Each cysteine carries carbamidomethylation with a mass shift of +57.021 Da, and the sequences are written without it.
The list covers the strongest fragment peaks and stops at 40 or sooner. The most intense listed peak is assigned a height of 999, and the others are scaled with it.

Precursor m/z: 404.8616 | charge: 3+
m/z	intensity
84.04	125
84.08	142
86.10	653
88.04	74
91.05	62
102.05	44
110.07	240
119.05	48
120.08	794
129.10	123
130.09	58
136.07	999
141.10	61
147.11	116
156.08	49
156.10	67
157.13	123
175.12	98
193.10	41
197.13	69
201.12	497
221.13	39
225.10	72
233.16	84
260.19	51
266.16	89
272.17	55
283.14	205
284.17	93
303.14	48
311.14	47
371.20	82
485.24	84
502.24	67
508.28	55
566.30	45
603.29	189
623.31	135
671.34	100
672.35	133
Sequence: EGYFITMSHK
P(correct): 99%
Calculated mass: 1211.5645 Da
Precursor mass error: -1.3 ppm
Intensity explained: 67%
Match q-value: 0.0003
Ions assigned:
E-H2O immonium: 84.04
K-NH3 immonium: 84.08
L/I immonium: 86.10
a(1): 102.05
H immonium: 110.07
F immonium: 120.08
y(1)-H2O: 129.10
y(1)-NH3: 130.09
Y immonium: 136.07
y(1): 147.11
int. SH: 225.10
y(2)-H2O: 266.16
int. YF-CO: 283.14
y(2): 284.17
int. YF: 311.14
y(3): 371.20
y(4): 502.24
y(5): 603.29

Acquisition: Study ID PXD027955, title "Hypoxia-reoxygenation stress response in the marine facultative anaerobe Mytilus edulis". Sample origin: Mytilus edulis. Enzyme: trypsin. Instrument | Q Exactive.